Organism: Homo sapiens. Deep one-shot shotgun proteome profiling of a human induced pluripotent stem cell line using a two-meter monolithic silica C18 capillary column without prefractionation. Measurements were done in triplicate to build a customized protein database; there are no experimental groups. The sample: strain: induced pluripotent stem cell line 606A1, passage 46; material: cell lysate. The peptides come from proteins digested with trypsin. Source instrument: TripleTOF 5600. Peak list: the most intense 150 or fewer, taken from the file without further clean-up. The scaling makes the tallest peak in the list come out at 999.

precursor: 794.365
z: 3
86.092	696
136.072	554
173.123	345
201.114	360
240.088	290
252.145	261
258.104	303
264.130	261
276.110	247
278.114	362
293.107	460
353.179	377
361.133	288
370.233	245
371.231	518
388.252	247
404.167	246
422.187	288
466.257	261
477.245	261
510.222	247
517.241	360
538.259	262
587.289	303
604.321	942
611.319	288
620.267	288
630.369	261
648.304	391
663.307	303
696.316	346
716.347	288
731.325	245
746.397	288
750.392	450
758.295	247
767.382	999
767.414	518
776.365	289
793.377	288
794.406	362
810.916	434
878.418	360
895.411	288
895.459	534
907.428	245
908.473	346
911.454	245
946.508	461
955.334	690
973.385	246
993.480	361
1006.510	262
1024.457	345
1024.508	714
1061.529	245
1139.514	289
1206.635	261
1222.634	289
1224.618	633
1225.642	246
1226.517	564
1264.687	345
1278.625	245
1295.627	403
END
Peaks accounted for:
- 388.25: y3
- 604.32: y5
- 767.38: y6
- 895.46: y7
- 1024.51: y8
- 1224.62: y10
- 1295.63: y11
- 907.43: y16(2+)
- 293.11: b2
- 973.39: b9
- 371.23: y3-17
- 587.29: y5-17
- 878.42: y7-17
- 1278.63: y11-17
- 955.33: b9-18
- 1226.52: b12-18
- 136.07: Y immonium
Peptide call: YEFGAC(cam)TGSLASLEQYSEQLK 90%
Chemical formula: C104H157N25O37S
Calculated monoisotopic mass: 2380.0893 Da
Matched intensity: 36%
Bonds covered: 10 of 20
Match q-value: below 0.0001
Taxon: Homo sapiens
Order taken from the database: Y1-E2, F3-A5, C6-S9, S12-L13, S17-E18, Q19-K21